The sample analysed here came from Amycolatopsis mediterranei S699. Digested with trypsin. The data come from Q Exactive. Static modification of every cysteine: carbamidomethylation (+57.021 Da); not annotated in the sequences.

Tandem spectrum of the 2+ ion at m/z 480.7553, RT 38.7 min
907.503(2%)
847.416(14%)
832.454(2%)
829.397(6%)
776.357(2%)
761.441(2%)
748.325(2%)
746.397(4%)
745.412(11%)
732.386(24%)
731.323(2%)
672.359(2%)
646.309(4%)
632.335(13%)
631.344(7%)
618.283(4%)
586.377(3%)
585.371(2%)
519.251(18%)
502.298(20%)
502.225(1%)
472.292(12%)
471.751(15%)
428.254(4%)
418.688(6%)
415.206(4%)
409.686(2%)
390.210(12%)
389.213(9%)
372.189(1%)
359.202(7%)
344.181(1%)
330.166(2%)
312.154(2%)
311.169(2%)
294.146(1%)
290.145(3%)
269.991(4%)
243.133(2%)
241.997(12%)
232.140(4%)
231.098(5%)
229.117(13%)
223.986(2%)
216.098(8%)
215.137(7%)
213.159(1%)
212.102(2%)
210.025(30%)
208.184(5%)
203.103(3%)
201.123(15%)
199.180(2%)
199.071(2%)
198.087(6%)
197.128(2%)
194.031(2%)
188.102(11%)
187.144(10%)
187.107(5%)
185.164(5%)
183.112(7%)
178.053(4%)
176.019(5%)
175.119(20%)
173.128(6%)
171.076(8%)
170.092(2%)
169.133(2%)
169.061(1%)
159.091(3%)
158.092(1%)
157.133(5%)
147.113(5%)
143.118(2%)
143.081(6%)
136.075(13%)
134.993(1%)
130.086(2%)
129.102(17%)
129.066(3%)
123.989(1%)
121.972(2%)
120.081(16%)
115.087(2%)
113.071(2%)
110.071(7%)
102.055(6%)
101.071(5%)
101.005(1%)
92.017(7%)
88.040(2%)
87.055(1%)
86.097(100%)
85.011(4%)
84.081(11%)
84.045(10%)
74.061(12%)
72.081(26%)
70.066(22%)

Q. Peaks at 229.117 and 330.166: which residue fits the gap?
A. The residue matching the gap of 101.049 is threonine (T), residue mass 101.048.

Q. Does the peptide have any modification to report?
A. None to report.

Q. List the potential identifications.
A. LDTELVDR - confident

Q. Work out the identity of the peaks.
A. 72.081 [immonium V] | 74.061 [immonium T] | 84.045 [immonium E-H2O] | 86.097 [immonium L/I] | 88.040 [immonium D] | 102.055 [immonium E] | 158.092 [y1-NH3] | 175.119 [y1] | 201.123 [a2] | 229.117 [b2] | 290.145 [y2] | 312.154 [b3-H2O] | 330.166 [b3] | 344.181 [int TEL] | 372.189 [y3-NH3] | 389.213 [y3] | 415.206 [y7-H2O²⁺] | 471.751 [parent-H2O²⁺] | 502.298 [y4] | 631.344 [y5] | 732.386 [y6] | 829.397 [y7-H2O] | 847.416 [y7]